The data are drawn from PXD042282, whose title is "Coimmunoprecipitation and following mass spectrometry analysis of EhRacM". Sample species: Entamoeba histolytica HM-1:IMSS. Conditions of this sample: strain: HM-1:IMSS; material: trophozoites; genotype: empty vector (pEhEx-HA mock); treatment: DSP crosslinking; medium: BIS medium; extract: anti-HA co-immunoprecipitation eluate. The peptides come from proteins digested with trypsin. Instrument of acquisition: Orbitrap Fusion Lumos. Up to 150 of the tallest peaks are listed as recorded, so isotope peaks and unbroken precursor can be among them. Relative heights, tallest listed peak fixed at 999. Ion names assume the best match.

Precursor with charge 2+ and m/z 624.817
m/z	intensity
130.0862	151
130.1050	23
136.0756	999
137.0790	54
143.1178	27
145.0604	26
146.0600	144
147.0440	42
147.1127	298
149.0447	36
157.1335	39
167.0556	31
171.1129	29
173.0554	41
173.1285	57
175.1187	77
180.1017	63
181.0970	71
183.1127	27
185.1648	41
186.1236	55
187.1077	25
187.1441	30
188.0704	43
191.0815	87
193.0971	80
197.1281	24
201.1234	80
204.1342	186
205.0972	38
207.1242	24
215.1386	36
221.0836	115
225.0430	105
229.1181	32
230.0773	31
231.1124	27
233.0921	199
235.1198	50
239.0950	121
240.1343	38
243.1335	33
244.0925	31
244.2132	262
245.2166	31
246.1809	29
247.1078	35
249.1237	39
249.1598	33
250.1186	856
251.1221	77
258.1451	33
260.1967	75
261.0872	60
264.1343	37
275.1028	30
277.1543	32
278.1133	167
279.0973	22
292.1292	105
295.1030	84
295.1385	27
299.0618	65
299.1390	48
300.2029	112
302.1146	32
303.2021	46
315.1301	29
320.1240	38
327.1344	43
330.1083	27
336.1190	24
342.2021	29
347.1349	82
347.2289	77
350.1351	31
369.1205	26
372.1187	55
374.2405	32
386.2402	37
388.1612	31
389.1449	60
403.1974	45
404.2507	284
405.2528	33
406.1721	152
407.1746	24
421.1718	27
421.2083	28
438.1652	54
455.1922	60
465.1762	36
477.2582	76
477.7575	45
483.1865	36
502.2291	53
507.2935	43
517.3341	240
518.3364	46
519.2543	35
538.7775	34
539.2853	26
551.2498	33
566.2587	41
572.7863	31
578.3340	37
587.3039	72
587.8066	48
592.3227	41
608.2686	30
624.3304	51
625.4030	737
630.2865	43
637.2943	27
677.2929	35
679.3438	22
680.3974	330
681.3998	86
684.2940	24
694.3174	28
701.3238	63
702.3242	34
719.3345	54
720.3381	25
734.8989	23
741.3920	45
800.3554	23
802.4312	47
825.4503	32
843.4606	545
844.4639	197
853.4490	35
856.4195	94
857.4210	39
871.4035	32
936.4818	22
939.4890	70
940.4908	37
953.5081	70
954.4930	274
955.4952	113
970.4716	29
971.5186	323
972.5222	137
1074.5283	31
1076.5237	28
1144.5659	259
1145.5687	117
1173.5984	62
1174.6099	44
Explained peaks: 130.0862 y1-NH3, 136.0756 immonium Y, 137.0790 immonium Y isotope, 143.1178 int. LG-CO, 145.0604 int. GS, 147.1127 y1, 171.1129 int. LG, 173.1285 int. SI-CO, 183.1127 int. SI-H2O, 201.1234 int. SI, 240.1343 int. LGS-H2O, 249.1598 int. YL-CO, 250.1186 a2, 251.1221 a2 isotope, 258.1451 int. LGS, 260.1967 y2, 261.0872 b2-NH3, 264.1343 int. YQ-CO, 277.1543 int. YL, 278.1133 b2, 292.1292 int. YQ, 299.1390 int. YY-CO, 327.1344 int. YY, 347.2289 y3, 386.2402 y4-H2O, 388.1612 b3-H2O, 389.1449 b3-NH3, 404.2507 y4, 405.2528 y4 isotope, 406.1721 b3, 407.1746 b3 isotope, 421.2083 int. YLGS, 455.1922 int. YQY, 477.2582 y8-H2O++, 477.7575 y8-H2O++ isotope, 517.3341 y5, 518.3364 y5 isotope, 680.3974 y6, 681.3998 y6 isotope, 825.4503 y7-H2O, 843.4606 y7, 844.4639 y7 isotope, 953.5081 y8-H2O, 954.4930 y8-NH3, 955.4952 y8-NH3 isotope, 971.5186 y8, 972.5222 y8 isotope
Sequences that fit:
* NYQYYLGSIK | 0.70
* NYQYYIGSIK | 0.30
These differ only by I and L, which have the same mass.
Precursor neutral mass: 1247.619 Da